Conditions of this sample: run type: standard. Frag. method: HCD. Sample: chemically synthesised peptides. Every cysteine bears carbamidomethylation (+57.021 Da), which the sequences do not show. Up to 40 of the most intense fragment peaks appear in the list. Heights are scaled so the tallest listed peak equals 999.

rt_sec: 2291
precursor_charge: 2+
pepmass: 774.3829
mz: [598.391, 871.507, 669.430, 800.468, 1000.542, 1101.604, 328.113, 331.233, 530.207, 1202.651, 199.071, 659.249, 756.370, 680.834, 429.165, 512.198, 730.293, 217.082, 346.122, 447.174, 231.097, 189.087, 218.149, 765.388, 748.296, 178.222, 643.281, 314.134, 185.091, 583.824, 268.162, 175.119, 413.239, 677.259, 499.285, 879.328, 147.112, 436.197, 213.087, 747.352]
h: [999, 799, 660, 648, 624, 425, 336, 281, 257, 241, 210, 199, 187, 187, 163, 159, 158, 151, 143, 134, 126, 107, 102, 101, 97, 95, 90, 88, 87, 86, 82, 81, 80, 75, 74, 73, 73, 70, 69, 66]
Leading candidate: DTETTEAMAPGILAK
Certainty: 0.99
Mods: none
Precursor error: -2.3 ppm
Neutral mass: 1546.751 Da
Residues the ladder does not order: D1-T2, P10-I12
Ion assignments:
147.112	y1
218.149	y2
331.233	y3
598.391	y6
669.430	y7
800.468	y8
871.507	y9
1000.542	y10
1101.604	y11
1202.651	y12
217.082	b2
346.122	b3
447.174	b4
677.259	b6
748.296	b7
879.328	b8
199.071	b2-H2O
328.113	b3-H2O
429.165	b4-H2O
530.207	b5-H2O
659.249	b6-H2O
730.293	b7-H2O
189.087	a2
765.388	parent-H2O^2+
213.087	int. TE-H2O
231.097	int. TE